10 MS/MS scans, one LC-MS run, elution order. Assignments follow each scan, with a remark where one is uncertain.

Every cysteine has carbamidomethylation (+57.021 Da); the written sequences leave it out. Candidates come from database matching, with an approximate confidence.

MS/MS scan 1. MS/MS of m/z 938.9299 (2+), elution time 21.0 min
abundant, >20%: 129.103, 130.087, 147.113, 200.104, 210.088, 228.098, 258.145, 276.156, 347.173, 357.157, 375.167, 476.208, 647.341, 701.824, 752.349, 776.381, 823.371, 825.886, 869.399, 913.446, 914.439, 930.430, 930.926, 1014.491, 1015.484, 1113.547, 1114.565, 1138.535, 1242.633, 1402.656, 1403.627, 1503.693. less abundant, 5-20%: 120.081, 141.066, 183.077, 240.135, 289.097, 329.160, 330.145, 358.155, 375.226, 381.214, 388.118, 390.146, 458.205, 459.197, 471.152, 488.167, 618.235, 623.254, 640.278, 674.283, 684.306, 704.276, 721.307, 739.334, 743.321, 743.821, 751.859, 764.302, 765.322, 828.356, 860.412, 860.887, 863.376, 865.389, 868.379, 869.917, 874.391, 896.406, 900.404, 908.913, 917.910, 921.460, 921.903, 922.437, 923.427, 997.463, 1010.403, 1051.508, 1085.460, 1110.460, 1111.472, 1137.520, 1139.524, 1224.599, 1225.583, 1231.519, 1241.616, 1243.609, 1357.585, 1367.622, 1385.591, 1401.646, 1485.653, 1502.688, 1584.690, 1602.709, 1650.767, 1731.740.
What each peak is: 147.11 y1, 276.16 y2, 375.23 y3, 647.34 y6, 776.38 y7, 913.45 y8, 1014.49 y9, 1113.55 y10, 1241.62 y11, 1401.65 y12, 1502.69 y13, 751.86 y13²⁺, 141.07 b1, 228.10 b2, 375.17 b3, 476.21 b4, 764.30 b6, 863.38 b7, 129.10 y1-H2O, 130.09 y1-NH3, 258.15 y2-H2O, 896.41 y8-NH3, 997.46 y9-NH3, 1224.60 y11-NH3, 1485.65 y13-NH3, 210.09 b2-H2O, 357.16 b3-H2O, 458.21 b4-H2O, 618.24 b5-H2O, 1584.69 b14-NH3, 200.10 a2, 347.17 a3, 930.43 parent-NH3²⁺, 289.10 internal CQ, 390.15 internal TCQ, 120.08 imm F, 930.93 parent-NH3²⁺ isotope
Call: (+26)-NSFTCQVTHEGNTVEK, probability 0.90
Explained intensity: 49%; Backbone bonds with an ion: 13 of 15; Order taken from the database: G11-T13

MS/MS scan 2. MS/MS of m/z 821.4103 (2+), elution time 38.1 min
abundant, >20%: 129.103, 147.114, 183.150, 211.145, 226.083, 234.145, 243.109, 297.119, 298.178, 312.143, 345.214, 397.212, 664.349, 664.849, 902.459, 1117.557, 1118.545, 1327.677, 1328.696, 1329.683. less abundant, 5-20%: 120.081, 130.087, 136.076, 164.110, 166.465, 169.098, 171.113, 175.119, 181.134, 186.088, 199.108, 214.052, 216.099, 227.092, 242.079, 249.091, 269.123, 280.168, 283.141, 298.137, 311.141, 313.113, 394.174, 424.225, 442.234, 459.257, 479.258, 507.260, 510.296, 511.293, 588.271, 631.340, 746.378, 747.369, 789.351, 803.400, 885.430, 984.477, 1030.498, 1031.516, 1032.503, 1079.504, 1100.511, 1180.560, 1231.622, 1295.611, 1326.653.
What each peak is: 147.11 y1, 345.21 y3, 459.26 y4, 631.34 y6, 746.38 y7, 902.46 y9, 1031.52 y10, 1118.55 y11, 1231.62 y12, 664.85 y13²⁺, 186.09 b2, 243.11 b3, 129.10 y1-H2O, 130.09 y1-NH3, 442.23 y4-NH3, 885.43 y9-NH3, 1100.51 y11-H2O, 226.08 b3-NH3, 297.12 b4-NH3, 394.17 b5-NH3, 507.26 b6-NH3, 280.17 internal PIS-H2O, 283.14 internal ANP, 298.18 internal PIS
Call: ANGAPISQ(deam)GVDTANPTK, probability 0.98
Explained intensity: 44%; Backbone bonds with an ion: 12 of 16; Order taken from the database: A1-N2, G9-V10, T12-A13, P15-T16

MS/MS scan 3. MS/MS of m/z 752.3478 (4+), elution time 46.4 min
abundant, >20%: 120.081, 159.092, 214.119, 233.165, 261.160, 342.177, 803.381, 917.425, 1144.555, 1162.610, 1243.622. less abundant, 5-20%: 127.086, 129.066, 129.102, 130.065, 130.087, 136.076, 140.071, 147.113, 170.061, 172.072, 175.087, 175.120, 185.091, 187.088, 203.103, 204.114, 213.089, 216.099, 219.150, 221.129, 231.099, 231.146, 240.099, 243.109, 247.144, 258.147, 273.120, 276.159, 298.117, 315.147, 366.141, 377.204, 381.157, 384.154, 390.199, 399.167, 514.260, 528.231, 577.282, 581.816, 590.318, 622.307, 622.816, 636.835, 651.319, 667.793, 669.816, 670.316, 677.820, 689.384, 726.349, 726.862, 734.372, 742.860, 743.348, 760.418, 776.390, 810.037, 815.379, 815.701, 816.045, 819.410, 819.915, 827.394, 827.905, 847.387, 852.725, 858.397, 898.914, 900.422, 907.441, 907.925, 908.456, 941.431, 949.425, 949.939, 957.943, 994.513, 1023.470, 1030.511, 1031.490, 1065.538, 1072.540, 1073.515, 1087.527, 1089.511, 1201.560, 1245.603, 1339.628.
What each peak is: 147.11 y1, 276.16 y2, 377.20 y3, 514.26 y4, 651.32 y5, 1072.54 y9, 1201.56 y10, 677.82 y11²⁺, 734.37 y12²⁺, 827.39 y14²⁺, 907.44 y15²⁺, 957.94 y16²⁺, 1031.49 y17²⁺, 231.10 b2, 129.10 y1-H2O, 130.09 y1-NH3, 258.15 y2-H2O, 898.91 y15-NH3²⁺, 949.43 y16-NH3²⁺, 1073.52 y18-NH3²⁺, 213.09 b2-H2O, 399.17 b3-H2O, 203.10 a2, 273.12 internal GNT, 120.08 imm F, 159.09 imm W
Call: ETWQQGNTFTCSVLH(ox)EGLHNHHTEK, probability 0.70

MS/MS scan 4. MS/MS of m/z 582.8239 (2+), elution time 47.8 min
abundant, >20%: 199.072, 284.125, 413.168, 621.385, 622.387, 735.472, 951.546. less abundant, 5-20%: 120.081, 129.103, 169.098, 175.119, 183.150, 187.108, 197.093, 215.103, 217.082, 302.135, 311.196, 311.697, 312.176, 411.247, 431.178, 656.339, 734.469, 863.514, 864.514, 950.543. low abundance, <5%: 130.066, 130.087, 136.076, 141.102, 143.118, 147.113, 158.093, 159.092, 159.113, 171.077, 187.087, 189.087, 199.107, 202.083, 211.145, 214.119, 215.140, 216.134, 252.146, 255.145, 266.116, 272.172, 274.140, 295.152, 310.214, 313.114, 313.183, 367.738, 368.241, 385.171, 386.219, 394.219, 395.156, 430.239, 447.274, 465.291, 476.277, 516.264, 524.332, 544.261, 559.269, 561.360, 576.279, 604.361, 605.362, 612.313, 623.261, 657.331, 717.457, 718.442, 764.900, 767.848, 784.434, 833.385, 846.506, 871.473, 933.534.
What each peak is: 175.12 y1, 312.18 y2, 411.25 y3, 524.33 y4, 621.39 y5, 311.20 y5²⁺, 734.47 y6, 367.74 y6²⁺, 863.51 y7, 950.54 y8, 215.10 b2, 302.14 b3, 431.18 b4, 544.26 b5, 158.09 y1-NH3, 295.15 y2-NH3, 394.22 y3-NH3, 604.36 y5-NH3, 197.09 b2-H2O, 284.13 b3-H2O, 413.17 b4-H2O, 187.11 a2, 274.14 a3, 516.26 a5, 183.15 internal LP-CO, 189.09 internal SE-CO, 199.07 internal SE-H2O, 211.15 internal LP, 217.08 internal SE, 310.21 internal PIV, 447.27 internal PIVH
Call: (fo)-SVSELPIVHR, probability 0.90
Explained intensity: 57%; Backbone bonds with an ion: 8 of 9; Order taken from the database: S1-V2

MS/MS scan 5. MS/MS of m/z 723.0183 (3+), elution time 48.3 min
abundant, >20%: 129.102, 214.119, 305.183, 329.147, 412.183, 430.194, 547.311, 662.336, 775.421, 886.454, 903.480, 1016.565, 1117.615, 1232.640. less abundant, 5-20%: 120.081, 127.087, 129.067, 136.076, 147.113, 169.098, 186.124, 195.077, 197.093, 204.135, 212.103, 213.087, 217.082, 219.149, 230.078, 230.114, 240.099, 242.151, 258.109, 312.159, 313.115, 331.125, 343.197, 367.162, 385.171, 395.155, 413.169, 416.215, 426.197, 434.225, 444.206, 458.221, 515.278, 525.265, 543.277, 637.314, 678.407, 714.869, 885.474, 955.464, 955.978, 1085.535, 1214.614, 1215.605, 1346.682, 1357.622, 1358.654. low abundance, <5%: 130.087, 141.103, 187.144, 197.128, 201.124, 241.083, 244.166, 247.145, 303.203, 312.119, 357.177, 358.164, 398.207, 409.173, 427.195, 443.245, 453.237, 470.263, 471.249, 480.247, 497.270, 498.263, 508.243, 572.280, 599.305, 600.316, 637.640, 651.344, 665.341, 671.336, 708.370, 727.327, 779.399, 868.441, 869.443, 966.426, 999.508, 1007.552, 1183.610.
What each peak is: -
Call: unassigned

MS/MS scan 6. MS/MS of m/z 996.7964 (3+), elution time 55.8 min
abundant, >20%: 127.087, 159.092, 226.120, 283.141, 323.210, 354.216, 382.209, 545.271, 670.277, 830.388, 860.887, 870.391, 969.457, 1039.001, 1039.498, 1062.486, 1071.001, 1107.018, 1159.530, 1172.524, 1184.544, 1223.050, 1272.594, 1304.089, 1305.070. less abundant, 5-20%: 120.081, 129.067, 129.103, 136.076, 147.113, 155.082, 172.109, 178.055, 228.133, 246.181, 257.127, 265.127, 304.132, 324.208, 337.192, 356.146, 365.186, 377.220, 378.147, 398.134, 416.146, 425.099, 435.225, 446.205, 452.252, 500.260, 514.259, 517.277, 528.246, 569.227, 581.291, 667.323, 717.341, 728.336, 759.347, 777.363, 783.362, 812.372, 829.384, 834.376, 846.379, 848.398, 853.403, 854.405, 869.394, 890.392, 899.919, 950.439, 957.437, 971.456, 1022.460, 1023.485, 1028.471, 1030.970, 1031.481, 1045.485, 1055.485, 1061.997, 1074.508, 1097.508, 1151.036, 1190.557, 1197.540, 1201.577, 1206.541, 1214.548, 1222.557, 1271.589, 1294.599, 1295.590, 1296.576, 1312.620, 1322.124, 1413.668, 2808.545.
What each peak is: 147.11 y1, 246.18 y2, 670.28 y5, 783.36 y6, 870.39 y7, 969.46 y8, 1184.54 y10, 1312.62 y11, 1413.67 y12, 1022.46 y17²⁺, 1071.00 y18²⁺, 1222.56 y21²⁺, 1304.09 y22²⁺, 155.08 b2, 283.14 b3, 382.21 b4, 545.27 b5, 777.36 b7, 848.40 b8, 129.10 y1-H2O, 1294.60 y11-H2O, 1295.59 y11-NH3, 1039.00 y18-CH4SO²⁺, 1062.00 y18-H2O²⁺, 1062.49 y18-NH3²⁺, 1097.51 y19-H2O²⁺, 1190.56 y21-CH4SO²⁺, 265.13 b3-H2O, 365.19 b4-NH3, 528.25 b5-NH3, 759.35 b7-H2O, 830.39 b8-H2O, 1151.04 b21-H2O²⁺, 1201.58 b22-H2O²⁺, 127.09 a2, 517.28 a5, 226.12 internal PQ, 228.13 internal QV, 304.13 internal TMA, 323.21 internal PPK, 452.25 internal PPKE, 581.29 internal PPKEE, 136.08 imm Y, 1039.50 y18-CH4SO²⁺ isotope, 1223.05 y21²⁺ isotope
Call: GPQVYTMAPPKEEM(ox)TQSQVSITCM(diox)VK, probability 0.60 / GPQVYTMAPP(ox)KEEMTQSQVSITCM(diox)VK, probability 0.05
The site of the modification is ambiguous.

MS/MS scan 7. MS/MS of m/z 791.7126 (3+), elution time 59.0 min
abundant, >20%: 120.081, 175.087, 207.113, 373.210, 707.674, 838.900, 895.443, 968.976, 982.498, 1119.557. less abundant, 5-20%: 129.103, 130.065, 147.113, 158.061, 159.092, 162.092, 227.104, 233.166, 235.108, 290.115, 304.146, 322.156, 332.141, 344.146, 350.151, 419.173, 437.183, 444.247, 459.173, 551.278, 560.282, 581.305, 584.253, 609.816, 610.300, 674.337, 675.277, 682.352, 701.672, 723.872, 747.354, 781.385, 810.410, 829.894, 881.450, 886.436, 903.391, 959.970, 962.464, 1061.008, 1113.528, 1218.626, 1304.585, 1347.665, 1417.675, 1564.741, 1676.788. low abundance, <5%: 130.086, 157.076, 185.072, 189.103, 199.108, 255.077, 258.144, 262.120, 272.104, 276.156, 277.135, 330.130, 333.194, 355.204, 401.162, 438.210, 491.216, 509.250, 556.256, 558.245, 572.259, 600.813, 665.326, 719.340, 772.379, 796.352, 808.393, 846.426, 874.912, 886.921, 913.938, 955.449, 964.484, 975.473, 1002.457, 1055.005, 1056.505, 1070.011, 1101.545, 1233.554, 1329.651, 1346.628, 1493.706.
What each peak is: 147.11 y1, 276.16 y2, 373.21 y3, 444.25 y4, 581.31 y5, 682.35 y6, 810.41 y7, 881.45 y8, 982.50 y9, 1119.56 y10, 560.28 y10²⁺, 1218.63 y11, 609.82 y11²⁺, 1347.67 y12, 674.34 y12²⁺, 723.87 y13²⁺, 781.39 y14²⁺, 1676.79 y15, 838.90 y15²⁺, 895.44 y16²⁺, 968.98 y17²⁺, 1070.01 y18²⁺, 1113.53 y19²⁺, 235.11 b2, 437.18 b3, 584.25 b4, 129.10 y1-H2O, 130.09 y1-NH3, 258.14 y2-H2O, 665.33 y6-NH3, 964.48 y9-H2O, 1101.55 y10-H2O, 551.28 y10-H2O²⁺, 600.81 y11-H2O²⁺, 1329.65 y12-H2O, 772.38 y14-H2O²⁺, 829.89 y15-H2O²⁺, 886.44 y16-H2O²⁺, 886.92 y16-NH3²⁺, 959.97 y17-H2O²⁺, 1061.01 y18-H2O²⁺, 419.17 b3-H2O, 207.11 a2, 556.26 a4, 199.11 internal PE-CO, 227.10 internal PE, 262.12 internal SW(ox)-CO, 272.10 internal SW(ox)-H2O, 290.12 internal SW(ox), 322.16 internal W(ox)F-CO, 330.13 internal DDV, 344.15 internal IDD, 350.15 internal W(ox)F, 438.21 internal HTAQ, 459.17 internal DDVE, 491.22 internal FIDD, 120.08 imm F, 159.09 imm W
Call: FSW(ox)FIDDVEVHTAQTHAPEK, probability 0.90
Explained intensity: 69%; Backbone bonds with an ion: 19 of 19; Order taken from the database: none

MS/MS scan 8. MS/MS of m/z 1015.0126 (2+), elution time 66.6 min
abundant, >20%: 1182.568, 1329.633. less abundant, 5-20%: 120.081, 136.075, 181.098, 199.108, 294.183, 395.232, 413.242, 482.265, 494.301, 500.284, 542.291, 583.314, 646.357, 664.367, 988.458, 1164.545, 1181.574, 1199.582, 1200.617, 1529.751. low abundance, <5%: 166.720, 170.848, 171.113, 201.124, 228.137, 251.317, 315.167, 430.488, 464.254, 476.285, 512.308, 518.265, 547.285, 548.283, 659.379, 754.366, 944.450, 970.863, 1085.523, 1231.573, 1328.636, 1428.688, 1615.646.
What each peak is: 542.29 y5, 988.46 y9, 1085.52 y10, 1182.57 y11, 1329.63 y12, 1428.69 y13, 1529.75 y14, 1164.55 y11-H2O, 482.27 b5-H2O, 583.31 b6-H2O, 171.11 internal TP-CO, 181.10 internal TP-H2O, 199.11 internal TP, 201.12 internal TV, 413.24 internal TPTL, 512.31 internal PTLTV, 659.38 internal PTLTVF, 120.08 imm F
Call: STPTLTVFPPSTEELQGN(-nh3)K, probability 0.20 / STPTLTVFPPSTEELQ(-nh3)GNK, probability 0.15
The site of the modification is ambiguous.

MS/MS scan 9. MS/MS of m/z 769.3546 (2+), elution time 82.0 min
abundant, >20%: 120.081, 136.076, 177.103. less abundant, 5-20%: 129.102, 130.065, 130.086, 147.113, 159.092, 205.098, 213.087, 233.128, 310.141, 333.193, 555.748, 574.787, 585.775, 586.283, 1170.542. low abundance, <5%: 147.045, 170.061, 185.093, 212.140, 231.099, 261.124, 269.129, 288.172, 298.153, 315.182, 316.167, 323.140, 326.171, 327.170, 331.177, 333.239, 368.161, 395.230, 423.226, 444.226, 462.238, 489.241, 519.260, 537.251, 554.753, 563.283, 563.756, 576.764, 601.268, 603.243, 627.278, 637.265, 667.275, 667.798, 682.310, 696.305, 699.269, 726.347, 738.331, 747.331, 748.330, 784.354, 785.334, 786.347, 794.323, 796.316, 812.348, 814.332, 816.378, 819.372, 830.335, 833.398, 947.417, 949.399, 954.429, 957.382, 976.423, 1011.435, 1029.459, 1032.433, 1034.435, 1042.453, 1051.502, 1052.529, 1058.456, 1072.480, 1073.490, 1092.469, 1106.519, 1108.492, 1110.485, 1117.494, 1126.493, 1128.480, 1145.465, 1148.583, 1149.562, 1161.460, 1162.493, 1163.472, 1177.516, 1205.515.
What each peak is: 147.11 y1, 333.19 y2, 462.24 y3, 563.28 y4, 726.35 y5, 1073.49 y8, 537.25 y8²⁺, 1170.54 y9, 585.78 y9²⁺, 205.10 b2, 368.16 b3, 699.27 b6, 1205.52 b10, 129.10 y1-H2O, 130.09 y1-NH3, 315.18 y2-H2O, 316.17 y2-NH3, 444.23 y3-H2O, 576.76 y9-H2O²⁺, 1058.46 b9-H2O, 177.10 a2, 1177.52 a10, 213.09 internal TE-H2O, 231.10 internal TE, 233.13 internal YP-CO, 261.12 internal YP, 120.08 imm F, 136.08 imm Y, 159.09 imm W
Call: GFYPPDIYTEWK, carrying a sodium ion in place of a proton (+21.982 Da) at an undetermined site, probability 0.90

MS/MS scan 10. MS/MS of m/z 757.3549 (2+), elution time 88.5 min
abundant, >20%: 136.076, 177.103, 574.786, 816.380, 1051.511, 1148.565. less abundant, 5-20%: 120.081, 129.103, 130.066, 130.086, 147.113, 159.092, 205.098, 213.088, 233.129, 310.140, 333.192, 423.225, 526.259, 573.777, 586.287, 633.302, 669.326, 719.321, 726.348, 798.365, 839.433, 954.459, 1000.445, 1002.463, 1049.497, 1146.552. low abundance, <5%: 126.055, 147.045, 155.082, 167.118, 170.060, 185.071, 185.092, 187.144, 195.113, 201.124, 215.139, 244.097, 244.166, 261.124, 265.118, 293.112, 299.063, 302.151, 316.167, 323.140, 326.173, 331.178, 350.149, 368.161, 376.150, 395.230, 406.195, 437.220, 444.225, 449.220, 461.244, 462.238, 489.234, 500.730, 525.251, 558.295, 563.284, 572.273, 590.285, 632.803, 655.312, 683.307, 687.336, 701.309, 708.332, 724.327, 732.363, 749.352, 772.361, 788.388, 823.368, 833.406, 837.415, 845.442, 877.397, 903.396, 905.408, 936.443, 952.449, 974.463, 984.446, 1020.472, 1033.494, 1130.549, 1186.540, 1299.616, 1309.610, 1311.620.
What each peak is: 724.33 y5, 837.42 y6, 952.45 y7, 1049.50 y8, 1146.55 y9, 1309.61 y10, 205.10 b2, 368.16 b3, 350.15 b3-H2O, 772.36 b7-H2O, 177.10 a2, 310.14 internal PPD, 326.17 internal PDI, 423.23 internal PPDI, 489.23 internal PDIY, 586.29 internal PPDIY, 120.08 imm F, 136.08 imm Y, 159.09 imm W
Call: GFYPPDIYVEWQ, probability 0.65

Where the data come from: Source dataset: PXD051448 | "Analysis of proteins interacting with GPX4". Derived from Homo sapiens. Sample conditions: strain: A375; material: cell lysate; genotype: empty vector; extract: anti-Flag immunoprecipitation. Proteolysis was carried out with trypsin. Acquisition: HCD on LTQ Orbitrap.